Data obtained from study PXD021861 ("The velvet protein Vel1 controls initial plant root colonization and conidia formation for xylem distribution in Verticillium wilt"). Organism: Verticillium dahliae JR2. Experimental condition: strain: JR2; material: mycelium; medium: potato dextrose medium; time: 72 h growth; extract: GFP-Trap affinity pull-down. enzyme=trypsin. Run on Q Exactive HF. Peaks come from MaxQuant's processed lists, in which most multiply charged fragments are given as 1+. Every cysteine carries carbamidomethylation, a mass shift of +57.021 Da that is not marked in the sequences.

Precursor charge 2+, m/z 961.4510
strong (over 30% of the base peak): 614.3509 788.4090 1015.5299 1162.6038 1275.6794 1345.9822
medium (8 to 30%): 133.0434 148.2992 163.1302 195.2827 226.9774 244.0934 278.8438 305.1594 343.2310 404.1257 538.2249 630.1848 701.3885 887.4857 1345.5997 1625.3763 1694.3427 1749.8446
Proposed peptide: NECDGALFGAVSSPSSPVK
Reliability: 99%
Chemical formula: C81H128N22O30S | Theoretical neutral mass: 1920.8887 Da | Share of listed intensity explained: 71% | Bond coverage: 10 of 18 | Protein's organism: Verticillium dahliae | Neutral mass: 1920.887 Da
Fragment assignments:
mz,ion
1015.53,y11+
1162.60,y12+
1275.68,y13+
788.41,y8+
614.35,y6+
701.39,y7+
244.09,b2+
404.13,b3+
343.23,y3+
887.49,y9+
630.18,b6-NH3+
133.04,imm. C(cam)